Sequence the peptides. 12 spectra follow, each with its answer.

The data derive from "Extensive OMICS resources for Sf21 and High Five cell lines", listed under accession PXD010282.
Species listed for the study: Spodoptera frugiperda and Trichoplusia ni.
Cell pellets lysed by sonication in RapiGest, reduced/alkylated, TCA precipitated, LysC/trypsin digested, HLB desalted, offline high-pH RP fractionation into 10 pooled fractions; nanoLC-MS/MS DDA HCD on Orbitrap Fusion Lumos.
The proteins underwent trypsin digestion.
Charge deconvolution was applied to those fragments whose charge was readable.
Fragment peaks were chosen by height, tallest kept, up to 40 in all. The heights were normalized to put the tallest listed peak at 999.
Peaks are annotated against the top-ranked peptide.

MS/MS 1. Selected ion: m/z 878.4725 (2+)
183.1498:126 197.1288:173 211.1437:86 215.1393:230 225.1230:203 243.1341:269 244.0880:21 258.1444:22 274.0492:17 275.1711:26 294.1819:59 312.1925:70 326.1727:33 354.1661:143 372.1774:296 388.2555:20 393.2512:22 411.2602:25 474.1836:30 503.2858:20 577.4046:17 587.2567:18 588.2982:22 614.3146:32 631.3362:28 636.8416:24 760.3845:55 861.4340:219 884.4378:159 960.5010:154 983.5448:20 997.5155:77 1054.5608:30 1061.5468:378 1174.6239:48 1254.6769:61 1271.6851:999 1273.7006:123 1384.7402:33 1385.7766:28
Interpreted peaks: y(2) +QK at 275.1711, y(3) +I at 388.2555, y(4) +D at 503.2858, y(5) +Q at 631.3362, y(6) +E at 760.3845, y(7) +T at 861.4340, y(8) +V at 960.5010, y(9) +T at 1061.5468, y(10) +I at 1174.6239, y(11) +P at 1271.6851, b(2) +EL at 243.1341, b(3) +E at 372.1774, y(2)-NH3 at 258.1444, y(5)-NH3 at 614.3146, b(2)-H2O at 225.1230, b(3)-H2O at 354.1661, a(2) at 215.1393, int. LP-CO at 183.1498, int. LP at 211.1437, int. PIT-H2O at 294.1819, int. PIT at 312.1925, int. PITV at 411.2602, int. TEQD at 474.1836
Best hit: ELELPITVTEQDIQK
Posterior probability: 99%
Species: Trichoplusia ni; Neutral mass: 1754.930 Da

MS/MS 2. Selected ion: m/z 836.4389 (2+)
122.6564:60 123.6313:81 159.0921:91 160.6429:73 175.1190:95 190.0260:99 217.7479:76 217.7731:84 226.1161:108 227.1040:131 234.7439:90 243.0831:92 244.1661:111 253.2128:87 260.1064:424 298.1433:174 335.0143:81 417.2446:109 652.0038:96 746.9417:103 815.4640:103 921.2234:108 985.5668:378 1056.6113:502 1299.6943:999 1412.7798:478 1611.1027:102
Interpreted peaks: y(1) +R at 175.1190, y(3) +LE at 417.2446, y(7) at 815.4640, y(9) +GL at 985.5668, y(10) +A at 1056.6113, y(13) +GGE at 1299.6943, y(14) +I at 1412.7798, b(2) +VC(+57.02) at 260.1064
Best hit: VC(+57.02)IGGEAGLALVDLER
Posterior probability: 90%
Species: Trichoplusia ni; Neutral mass: 1670.863 Da

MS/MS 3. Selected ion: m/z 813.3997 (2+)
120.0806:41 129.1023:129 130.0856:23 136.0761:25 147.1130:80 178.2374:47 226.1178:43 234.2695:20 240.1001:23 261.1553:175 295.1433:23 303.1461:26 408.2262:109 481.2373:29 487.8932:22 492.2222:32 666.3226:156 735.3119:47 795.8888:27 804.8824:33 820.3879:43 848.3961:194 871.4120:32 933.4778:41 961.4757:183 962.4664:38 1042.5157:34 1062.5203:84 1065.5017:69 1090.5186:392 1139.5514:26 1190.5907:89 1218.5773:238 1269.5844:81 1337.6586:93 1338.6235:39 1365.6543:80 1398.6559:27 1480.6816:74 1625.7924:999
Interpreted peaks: y(1) +K at 147.1130, y(2) +N at 261.1553, y(3) +F at 408.2262, b(4) at 492.2222, b(6) +EN at 735.3119, b(7) +L at 848.3961, b(8) +L at 961.4757, b(8)^2 at 481.2373, b(9) +E at 1090.5186, b(10) +Q at 1218.5773, b(11) +F at 1365.6543, y(1)-H2O at 129.1023, y(1)-NH3 at 130.0856, b(2)-NH3 at 303.1461, a(8) at 933.4778, a(9) at 1062.5203, a(11) at 1337.6586, precursor-NH3^2 at 804.8824, precursor at 1625.7924, F immonium at 120.0806, Y immonium at 136.0761
Best hit: YRGDENLLEQFNK
Posterior probability: 99%
Neutral mass: 1624.785 Da

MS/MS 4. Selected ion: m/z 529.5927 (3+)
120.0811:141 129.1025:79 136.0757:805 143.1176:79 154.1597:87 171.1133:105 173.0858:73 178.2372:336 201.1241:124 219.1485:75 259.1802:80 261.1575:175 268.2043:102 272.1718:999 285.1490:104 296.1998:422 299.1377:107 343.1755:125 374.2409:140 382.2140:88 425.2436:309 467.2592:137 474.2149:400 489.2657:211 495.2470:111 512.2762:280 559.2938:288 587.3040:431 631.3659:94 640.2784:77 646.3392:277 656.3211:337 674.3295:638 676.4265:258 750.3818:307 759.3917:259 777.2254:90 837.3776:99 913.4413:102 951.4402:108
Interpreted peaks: y(2) +NK at 261.1575, y(3) +I at 374.2409, y(4) +D at 489.2657, y(6) +NF at 750.3818, y(7) +Y at 913.4413, b(3) +RGE at 343.1755, b(4) +M at 474.2149, b(5) +L at 587.3040, b(6) +S at 674.3295, b(7) +Y at 837.3776, b(8) +N at 951.4402, y(1)-H2O at 129.1025, b(5)-H2O^2 at 285.1490, b(6)-H2O at 656.3211, a(6) at 646.3392, int. LS at 201.1241, F immonium at 120.0811, Y immonium at 136.0757
Best hit: RGEMLSYNFDINK
Posterior probability: 99%
Species: Trichoplusia ni; Neutral mass: 1585.756 Da

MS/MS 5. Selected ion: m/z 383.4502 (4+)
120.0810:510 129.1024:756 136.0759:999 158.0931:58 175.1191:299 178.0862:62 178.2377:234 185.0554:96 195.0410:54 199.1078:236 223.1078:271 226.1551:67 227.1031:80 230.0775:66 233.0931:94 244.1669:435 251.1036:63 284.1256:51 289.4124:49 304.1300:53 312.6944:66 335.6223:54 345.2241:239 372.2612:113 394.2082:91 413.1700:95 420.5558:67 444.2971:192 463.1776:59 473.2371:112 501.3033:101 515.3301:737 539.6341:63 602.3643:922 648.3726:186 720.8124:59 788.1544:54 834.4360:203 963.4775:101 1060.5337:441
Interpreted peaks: y(2) +PK at 244.1669, y(3) +K at 372.2612, y(4) +E at 501.3033, y(5) +F at 648.3726, y(7) +GE at 834.4360, y(8) +E at 963.4775, y(9) +P at 1060.5337, b(2) +DN at 230.0775, y(1)-H2O at 129.1024, y(2)-H2O at 226.1551, y(8)-H2O^2 at 473.2371, int. PEG at 284.1256, int. PEGE at 413.1700, F immonium at 120.0810
Best hit: DNLKPEGEFEKPK
Posterior probability: 99%
Neutral mass: 1529.772 Da

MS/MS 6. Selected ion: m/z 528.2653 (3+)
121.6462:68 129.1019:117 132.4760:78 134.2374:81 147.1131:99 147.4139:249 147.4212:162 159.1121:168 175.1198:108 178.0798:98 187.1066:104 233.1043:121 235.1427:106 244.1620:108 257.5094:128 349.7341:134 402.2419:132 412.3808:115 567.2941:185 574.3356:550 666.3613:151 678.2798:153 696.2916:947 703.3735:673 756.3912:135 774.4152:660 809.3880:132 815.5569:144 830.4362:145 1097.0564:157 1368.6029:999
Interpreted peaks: y(1) +R at 175.1198, y(3) +NI at 402.2419, y(5) +TA at 574.3356, y(6) +E at 703.3735, y(7) +A at 774.4152, b(6) at 696.2916, b(7) +I at 809.3880, y(7)-H2O at 756.3912, b(6)-H2O at 678.2798
Best hit: VHENSEIAETANIR
Posterior probability: 90%
Species: Trichoplusia ni; Neutral mass: 1581.774 Da

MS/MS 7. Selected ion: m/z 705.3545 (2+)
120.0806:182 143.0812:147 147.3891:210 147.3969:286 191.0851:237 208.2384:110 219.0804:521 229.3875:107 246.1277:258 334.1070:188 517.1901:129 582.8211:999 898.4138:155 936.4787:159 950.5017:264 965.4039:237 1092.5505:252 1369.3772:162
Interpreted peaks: y(8) at 936.4787, y(10) +GV at 1092.5505, b(2) +SM at 219.0804, a(2) at 191.0851
Best hit: SMVGVMSVTEELK
Posterior probability: 90%
Species: Trichoplusia ni; Neutral mass: 1408.694 Da

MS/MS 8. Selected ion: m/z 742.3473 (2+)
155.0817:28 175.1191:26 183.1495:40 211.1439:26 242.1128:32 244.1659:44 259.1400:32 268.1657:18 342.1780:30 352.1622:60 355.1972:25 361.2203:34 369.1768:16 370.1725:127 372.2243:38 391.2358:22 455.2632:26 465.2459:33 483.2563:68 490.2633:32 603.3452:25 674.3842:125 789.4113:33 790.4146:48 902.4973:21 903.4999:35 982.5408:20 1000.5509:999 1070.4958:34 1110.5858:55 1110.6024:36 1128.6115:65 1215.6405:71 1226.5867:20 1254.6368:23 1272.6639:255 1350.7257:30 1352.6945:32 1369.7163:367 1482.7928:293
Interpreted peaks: y(2) +PK at 244.1659, y(3) +F at 391.2358, y(8) at 1070.4958, y(10) +GV at 1226.5867
Best hit: QEGVDTNWYFPK
Posterior probability: 90%
Species: Trichoplusia ni; Neutral mass: 1482.680 Da

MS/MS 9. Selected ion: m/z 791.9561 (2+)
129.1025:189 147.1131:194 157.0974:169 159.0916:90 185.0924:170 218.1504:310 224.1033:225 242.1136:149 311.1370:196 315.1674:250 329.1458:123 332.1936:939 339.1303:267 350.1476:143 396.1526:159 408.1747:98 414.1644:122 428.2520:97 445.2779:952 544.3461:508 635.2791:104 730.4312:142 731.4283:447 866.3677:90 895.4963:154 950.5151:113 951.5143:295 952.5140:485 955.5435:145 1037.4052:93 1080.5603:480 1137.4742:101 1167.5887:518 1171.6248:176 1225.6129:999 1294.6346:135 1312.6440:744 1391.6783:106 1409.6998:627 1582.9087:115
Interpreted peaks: y(1) +K at 147.1131, y(2) +A at 218.1504, y(9) at 955.5435, y(11) +SE at 1171.6248, y(1)-H2O at 129.1025, y(3)-H2O at 315.1674, precursor at 1582.9087
Best hit: KVAISEPLVDVVDAK
Posterior probability: 90%
Neutral mass: 1581.898 Da

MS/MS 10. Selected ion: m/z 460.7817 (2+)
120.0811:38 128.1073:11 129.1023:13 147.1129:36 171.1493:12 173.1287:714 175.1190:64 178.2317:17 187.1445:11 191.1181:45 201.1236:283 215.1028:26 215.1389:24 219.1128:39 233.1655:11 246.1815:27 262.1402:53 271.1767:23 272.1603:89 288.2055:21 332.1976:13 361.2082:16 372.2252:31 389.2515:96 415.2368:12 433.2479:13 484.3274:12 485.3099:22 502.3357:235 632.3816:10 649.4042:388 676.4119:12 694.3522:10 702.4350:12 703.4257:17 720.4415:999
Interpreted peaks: y(1) +R at 175.1190, y(2) +L at 288.2055, y(3) +T at 389.2515, y(4) +L at 502.3357, y(5) +F at 649.4042, y(6) +A at 720.4415, b(2) +SL at 201.1236, b(3) +A at 272.1603, y(2)-NH3 at 271.1767, y(3)-NH3 at 372.2252, y(4)-H2O at 484.3274, y(4)-NH3 at 485.3099, y(5)-NH3 at 632.3816, y(6)-H2O at 702.4350, a(2) at 173.1287, int. LT-CO at 187.1445, int. AF-CO at 191.1181, int. LT at 215.1389, int. AF at 219.1128, int. LAF at 332.1976, int. AFLT at 433.2479, F immonium at 120.0811
Best hit: SLAFLTLR
Posterior probability: 99%
Species: Trichoplusia ni; Neutral mass: 919.549 Da

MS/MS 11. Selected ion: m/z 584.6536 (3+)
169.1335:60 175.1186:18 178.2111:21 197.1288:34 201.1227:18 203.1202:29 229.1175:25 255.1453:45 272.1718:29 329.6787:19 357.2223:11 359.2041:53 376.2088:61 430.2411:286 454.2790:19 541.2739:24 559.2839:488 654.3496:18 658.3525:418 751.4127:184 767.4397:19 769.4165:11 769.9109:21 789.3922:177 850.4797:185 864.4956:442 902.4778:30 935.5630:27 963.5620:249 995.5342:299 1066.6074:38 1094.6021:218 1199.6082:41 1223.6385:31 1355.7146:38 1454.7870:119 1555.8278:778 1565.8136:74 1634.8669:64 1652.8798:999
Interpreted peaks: y(1) +R at 175.1186, y(2) +P at 272.1718, y(3) +S at 359.2041, y(4) +A at 430.2411, y(5) +E at 559.2839, y(6) +V at 658.3525, y(6)^2 at 329.6787, y(7) +M at 789.3922, y(8) +L at 902.4778, y(11) +PAE at 1199.6082, y(12) +R at 1355.7146, y(13) +V at 1454.7870, y(14) +T at 1555.8278, y(15) +P at 1652.8798, b(2) +VP at 197.1288, b(8) at 850.4797, b(9) +L at 963.5620, b(10) +M at 1094.6021, y(2)-NH3 at 255.1453, y(5)-H2O at 541.2739, y(14)-H2O^2 at 769.4165, y(14)-NH3^2 at 769.9109, y(15)-H2O at 1634.8669, a(2) at 169.1335, a(9) at 935.5630, a(10) at 1066.6074, int. TV at 201.1227, int. VE at 229.1175, int. TVR at 357.2223, int. PTVR at 454.2790
Best hit: VPTVRPAELMVEASPR
Posterior probability: 99%
Neutral mass: 1750.939 Da

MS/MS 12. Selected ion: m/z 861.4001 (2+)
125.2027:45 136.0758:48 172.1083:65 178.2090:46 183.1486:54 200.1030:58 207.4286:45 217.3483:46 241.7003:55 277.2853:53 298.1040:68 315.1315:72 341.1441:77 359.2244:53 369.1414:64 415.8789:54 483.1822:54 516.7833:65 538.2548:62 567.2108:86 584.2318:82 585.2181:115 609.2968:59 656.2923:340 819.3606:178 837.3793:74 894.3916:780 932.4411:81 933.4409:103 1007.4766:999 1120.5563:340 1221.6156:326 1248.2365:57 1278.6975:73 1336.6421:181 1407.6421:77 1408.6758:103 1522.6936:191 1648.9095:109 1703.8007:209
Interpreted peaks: y(4) at 538.2548, y(5) +A at 609.2968, y(7) +NN at 837.3793, y(8) +G at 894.3916, y(9) +L at 1007.4766, y(10) +I at 1120.5563, y(11) +T at 1221.6156, y(12) +D at 1336.6421, y(14) +DA at 1522.6936, b(2) +QA at 200.1030, b(3) +D at 315.1315, y(7)-H2O at 819.3606, b(3)-NH3 at 298.1040, b(4)-NH3 at 369.1414, b(5)-H2O at 483.1822, b(6)-H2O at 584.2318, b(6)-NH3 at 585.2181, a(2) at 172.1083
Best hit: QADADTILGNNAMMTR
Posterior probability: 99%
Neutral mass: 1720.786 Da